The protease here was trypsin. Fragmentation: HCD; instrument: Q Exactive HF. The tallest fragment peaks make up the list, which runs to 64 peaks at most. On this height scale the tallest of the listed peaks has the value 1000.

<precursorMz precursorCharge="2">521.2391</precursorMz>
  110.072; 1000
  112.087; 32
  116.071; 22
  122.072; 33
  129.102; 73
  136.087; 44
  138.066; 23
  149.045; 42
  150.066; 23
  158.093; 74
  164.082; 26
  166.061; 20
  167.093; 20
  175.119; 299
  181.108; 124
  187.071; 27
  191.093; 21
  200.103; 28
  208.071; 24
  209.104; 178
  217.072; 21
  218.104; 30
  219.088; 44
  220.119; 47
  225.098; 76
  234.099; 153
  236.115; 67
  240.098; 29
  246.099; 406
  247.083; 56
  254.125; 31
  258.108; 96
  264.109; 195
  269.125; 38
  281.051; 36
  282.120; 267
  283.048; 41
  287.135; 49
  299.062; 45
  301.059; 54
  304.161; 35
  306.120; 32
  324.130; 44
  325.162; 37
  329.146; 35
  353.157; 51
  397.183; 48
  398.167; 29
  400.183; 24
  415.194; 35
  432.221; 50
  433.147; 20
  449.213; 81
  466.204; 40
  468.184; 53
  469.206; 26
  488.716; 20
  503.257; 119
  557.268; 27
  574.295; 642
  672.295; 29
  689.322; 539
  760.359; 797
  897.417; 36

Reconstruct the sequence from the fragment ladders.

A precursor at m/z 521.2391 with charge 2+ means a neutral mass of 1040.464 Da.

The y series goes from the C-terminus, and its starting value is water plus a proton (19.018):
y1 175.119: +156.101 = R
y2 304.161: +129.042 = E
y3 432.221: +128.060 = Q
y4 503.257: +71.036 = A
y5 574.295: +71.038 = A
y6 689.322: +115.027 = D
y7 760.359: +71.037 = A
y8 897.417: +137.058 = H
Mass difference, last y ion to MH+: 144.05 = possibly G + S

b fragments, read from the N-terminus, starting with one proton (1.007):
b(n) 282.120: +281.113 = a gap (residues unknown)
b(n) 353.157: +71.037 = A
b(n) 468.184: +115.027 = D

Combined: {144.05}HADAAQER. These steps give only the mass of each gap.

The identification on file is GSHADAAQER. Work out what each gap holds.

Gap 144.05 -> GS (144.053)
Calculated mass 1040.464 Da; observed 1040.464 Da.

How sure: almost certain, 99%
Peak identities: 110.072 = imm(H), 760.359 = y7, 574.295 = y5, 689.322 = y6, 175.119 = y1, 282.120 = b3, 264.109 = b3-H2O, 209.104 = int. HA, 181.108 = int. HA-CO, 503.257 = y4, 258.108 = int. QE, 449.213 = y8++, 225.098 = int. SH, 158.093 = y1-NH3, 468.184 = b5, 353.157 = b4, 432.221 = y3, 287.135 = y2-NH3, 324.130 = int. HAD, 325.162 = a4, 897.417 = y8, 415.194 = y3-NH3, 304.161 = y2, 329.146 = int. AQE, 112.087 = imm(R-NH3), 254.125 = a3, 240.098 = int. QE-H2O, 672.295 = y6-NH3, 200.103 = int. AQ, 187.071 = int. AD, 557.268 = y5-NH3, 400.183 = int. AAQE